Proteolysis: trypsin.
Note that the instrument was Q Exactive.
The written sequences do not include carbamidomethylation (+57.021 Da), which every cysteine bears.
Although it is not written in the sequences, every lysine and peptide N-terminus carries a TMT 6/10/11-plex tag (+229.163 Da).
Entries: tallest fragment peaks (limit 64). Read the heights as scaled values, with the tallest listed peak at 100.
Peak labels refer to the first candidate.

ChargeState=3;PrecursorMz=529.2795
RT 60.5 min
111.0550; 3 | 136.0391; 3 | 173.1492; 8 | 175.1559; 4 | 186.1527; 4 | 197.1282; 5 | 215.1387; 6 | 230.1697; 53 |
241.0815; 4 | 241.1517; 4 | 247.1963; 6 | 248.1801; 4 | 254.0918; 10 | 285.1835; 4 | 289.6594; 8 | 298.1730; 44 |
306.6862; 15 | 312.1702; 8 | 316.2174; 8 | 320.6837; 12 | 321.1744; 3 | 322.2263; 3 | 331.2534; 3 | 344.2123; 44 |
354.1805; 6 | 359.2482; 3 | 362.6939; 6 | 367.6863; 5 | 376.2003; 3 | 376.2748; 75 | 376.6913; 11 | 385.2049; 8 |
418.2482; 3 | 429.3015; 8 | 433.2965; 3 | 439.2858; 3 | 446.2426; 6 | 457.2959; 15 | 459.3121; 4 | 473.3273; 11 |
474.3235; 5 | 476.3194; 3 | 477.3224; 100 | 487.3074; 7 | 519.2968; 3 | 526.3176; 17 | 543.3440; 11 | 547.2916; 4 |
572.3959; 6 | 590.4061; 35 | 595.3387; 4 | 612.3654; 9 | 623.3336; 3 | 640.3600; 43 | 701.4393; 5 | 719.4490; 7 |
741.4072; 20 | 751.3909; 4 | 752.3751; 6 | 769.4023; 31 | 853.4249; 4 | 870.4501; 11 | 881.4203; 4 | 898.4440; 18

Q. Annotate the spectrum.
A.
477.3224 → y2+
376.2748 → y1+
230.1697 → whole tag
344.2123 → b1+
640.3600 → b4-H3PO4+
590.4061 → y3+
769.4023 → b5-H3PO4+
898.4440 → b6-H3PO4+
526.3176 → b3-H3PO4+
457.2959 → b2+
316.2174 → a1+
429.3015 → a2+
719.4490 → y4+
572.3959 → y3-H2O+
215.1387 → int LT
701.4393 → y4-H2O+
197.1282 → int LT-H2O
459.3121 → y2-H2O+
439.2858 → b2-H2O+
359.2482 → y1-NH3+

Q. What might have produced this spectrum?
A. NLS[Phospho]NEELTK (99%)

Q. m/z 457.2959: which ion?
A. m/z 457.2959 = b2+; the first 2 residues (NL), charge 1+.